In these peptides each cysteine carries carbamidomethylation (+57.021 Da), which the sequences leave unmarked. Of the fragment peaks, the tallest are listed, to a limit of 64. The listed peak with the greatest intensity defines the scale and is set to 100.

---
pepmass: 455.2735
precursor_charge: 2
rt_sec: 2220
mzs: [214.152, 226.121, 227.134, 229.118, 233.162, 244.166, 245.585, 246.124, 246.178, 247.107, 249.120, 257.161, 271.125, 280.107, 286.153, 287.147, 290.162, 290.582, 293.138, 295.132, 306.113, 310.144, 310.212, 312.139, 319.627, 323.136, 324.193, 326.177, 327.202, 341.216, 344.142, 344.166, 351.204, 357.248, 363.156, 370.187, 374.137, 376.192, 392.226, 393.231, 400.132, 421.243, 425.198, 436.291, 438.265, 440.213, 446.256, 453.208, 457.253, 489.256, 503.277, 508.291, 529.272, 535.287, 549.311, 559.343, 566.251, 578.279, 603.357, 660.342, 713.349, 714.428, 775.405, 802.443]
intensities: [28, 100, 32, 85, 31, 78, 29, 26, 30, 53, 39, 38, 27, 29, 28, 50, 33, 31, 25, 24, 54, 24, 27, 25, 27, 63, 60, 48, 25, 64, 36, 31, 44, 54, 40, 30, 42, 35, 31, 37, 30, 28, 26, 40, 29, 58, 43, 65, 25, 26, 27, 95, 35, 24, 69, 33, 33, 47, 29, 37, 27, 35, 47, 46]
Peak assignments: 244.166 -> y2 | 357.248 -> y3 | 440.213 -> b4 | 323.136 -> b3-H2O | 535.287 -> b5-H2O
Candidates, best first:
1) DPQVLLPK (90%)
Modifications: none
Chemical formula: C42H72N10O12
Calculated mass: 908.5331 Da
Matched intensity: 11%
Bond coverage: 3 of 7
Residues whose order the peaks leave open: D1-V4, P7-K8

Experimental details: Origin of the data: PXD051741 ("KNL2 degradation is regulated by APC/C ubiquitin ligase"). Organism(s): Arabidopsis thaliana. Recorded for this sample: extract: IgG bead affinity purification, in-gel tryptic digest. Proteins were proteolysed with trypsin. The instrument was maXis.